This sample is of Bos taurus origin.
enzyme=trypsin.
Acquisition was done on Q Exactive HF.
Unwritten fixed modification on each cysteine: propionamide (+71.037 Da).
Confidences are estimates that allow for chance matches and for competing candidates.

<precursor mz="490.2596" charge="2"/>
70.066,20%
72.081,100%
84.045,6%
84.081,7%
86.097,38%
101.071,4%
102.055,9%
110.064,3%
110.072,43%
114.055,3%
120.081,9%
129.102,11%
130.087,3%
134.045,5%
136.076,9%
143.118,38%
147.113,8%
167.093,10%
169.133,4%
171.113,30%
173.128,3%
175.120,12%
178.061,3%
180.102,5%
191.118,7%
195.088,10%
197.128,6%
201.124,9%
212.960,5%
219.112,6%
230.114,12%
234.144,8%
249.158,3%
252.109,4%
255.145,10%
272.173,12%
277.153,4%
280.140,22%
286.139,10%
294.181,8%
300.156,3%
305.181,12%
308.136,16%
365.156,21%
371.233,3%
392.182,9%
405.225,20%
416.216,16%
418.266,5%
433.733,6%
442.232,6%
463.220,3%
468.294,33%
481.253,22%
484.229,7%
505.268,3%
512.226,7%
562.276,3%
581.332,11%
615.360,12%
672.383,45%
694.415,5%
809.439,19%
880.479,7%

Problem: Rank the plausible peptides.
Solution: [Acetyl]-AGHGFPVPR, probability 99%

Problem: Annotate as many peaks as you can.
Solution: 70.07 -> imm. P, 72.08 -> imm. V, 110.07 -> imm. H, 114.06 -> b1, 120.08 -> imm. F, 167.09 -> internal-GH-28, 169.13 -> internal-PV-28, 175.12 -> y1, 195.09 -> internal-GH, 197.13 -> internal-PV, 252.11 -> internal-GHG, 255.15 -> y2-17, 272.17 -> y2, 280.14 -> a3, 294.18 -> internal-PVP, 308.14 -> b3, 365.16 -> b4, 405.23 -> y7^2+, 433.73 -> y8^2+, 468.29 -> y4, 481.25 -> precursor-18^2+, 484.23 -> a5, 512.23 -> b5, 615.36 -> y5, 672.38 -> y6, 809.44 -> y7
Looks chimeric with: VADIYLASK [z=2] - 147.11 -> y1, 171.11 -> b2, 234.14 -> y2, 286.14 -> b3, 305.18 -> y3, 418.27 -> y4, 581.33 -> y5, 694.42 -> y6, 880.48 -> y8